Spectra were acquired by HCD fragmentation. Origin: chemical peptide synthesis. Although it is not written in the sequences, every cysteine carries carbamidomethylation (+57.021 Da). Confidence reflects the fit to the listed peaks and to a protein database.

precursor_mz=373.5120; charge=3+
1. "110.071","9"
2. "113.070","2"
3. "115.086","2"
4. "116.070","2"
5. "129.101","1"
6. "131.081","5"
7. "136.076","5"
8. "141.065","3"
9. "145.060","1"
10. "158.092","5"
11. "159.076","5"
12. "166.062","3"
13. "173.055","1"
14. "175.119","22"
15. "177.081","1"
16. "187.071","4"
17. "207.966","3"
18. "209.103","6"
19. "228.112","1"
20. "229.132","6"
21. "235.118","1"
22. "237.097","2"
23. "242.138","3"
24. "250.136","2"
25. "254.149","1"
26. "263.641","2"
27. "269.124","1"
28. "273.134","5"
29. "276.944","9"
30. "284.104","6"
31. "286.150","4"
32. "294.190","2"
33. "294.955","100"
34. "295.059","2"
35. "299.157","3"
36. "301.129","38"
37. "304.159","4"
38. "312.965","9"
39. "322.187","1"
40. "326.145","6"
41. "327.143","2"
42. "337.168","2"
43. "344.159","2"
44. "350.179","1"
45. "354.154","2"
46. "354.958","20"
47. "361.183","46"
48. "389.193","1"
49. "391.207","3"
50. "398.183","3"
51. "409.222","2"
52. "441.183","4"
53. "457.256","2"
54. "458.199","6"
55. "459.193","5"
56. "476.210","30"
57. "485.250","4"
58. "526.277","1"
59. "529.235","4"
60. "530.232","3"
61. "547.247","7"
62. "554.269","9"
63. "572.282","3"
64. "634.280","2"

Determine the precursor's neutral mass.
Evaluating 3 × (m/z − 1.00728) gives 1117.514 Da.

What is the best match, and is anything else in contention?
- YHAISADGER - near certain

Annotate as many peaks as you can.
y1 = 175.119, y2 = 304.159, y3 = 361.183, y4 = 476.210, y5 = 547.247, y6 = 634.280, b2 = 301.129, b4 = 485.250, b5 = 572.282, y1-17 = 158.092, y2-18 = 286.150, y3-17 = 344.159, y4-18 = 458.199, y5-18 = 529.235, b3-18 = 354.154, b5-18 = 554.269, a2 = 273.134, a4 = 457.256, SA-28 internal = 131.081, SA-18 internal = 141.065, DG-28 internal = 145.060, SA internal = 159.076, DG internal = 173.055, AD internal = 187.071, HA internal = 209.103, HAI internal = 322.187, HAIS internal = 409.222, imm(H) = 110.071, imm(Y) = 136.076

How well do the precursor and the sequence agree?
Expected m/z 373.5124; deviation -1.0 ppm.

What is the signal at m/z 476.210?
That peak, m/z 476.210, is y4: the last 4 residues (DGER), charge 1+.